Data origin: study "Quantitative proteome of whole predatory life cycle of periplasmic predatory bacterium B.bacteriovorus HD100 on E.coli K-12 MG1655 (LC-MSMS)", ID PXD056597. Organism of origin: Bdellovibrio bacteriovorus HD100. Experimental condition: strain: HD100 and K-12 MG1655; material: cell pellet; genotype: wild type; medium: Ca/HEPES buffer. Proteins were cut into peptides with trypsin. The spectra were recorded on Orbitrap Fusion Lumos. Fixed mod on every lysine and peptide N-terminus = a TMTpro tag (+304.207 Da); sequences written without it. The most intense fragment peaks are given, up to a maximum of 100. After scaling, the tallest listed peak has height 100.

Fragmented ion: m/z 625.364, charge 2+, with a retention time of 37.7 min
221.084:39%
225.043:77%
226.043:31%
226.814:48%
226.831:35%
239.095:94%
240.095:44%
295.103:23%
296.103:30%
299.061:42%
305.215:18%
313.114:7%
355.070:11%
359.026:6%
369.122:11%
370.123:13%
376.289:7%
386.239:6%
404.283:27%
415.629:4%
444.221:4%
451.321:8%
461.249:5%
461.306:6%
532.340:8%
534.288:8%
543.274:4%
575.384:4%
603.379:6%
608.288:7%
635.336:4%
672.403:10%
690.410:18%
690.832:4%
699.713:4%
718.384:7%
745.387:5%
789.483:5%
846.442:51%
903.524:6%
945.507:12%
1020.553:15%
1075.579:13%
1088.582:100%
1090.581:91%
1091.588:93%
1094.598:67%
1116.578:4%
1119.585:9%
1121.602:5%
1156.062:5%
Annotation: 305.215 -> cleaved tag; 376.289 -> a1; 404.283 -> b1; 444.221 -> y4-NH3; 461.249 -> y4; 461.306 -> b2; 532.340 -> b3; 575.384 -> a4; 603.379 -> b4; 672.403 -> b5-H2O; 690.410 -> b5; 718.384 -> y7; 789.483 -> b6; 846.442 -> y9; 903.524 -> b7
Top candidate: VGAASVNATR
Confidence in the match: probable
Modifications: only the fixed ones
Chemical formula: C46[13C]7H93N15[15N]2O17
Intensity explained: 16%
Backbone bonds with an ion: 7 of 9
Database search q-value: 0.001
Protein match: Putative hemagglutinin/hemolysin-related protein (Bd0688, Q6MQ00)
Location: 992-1001
Protein's organism: Bdellovibrio bacteriovorus
Precursor neutral mass: 1248.713 Da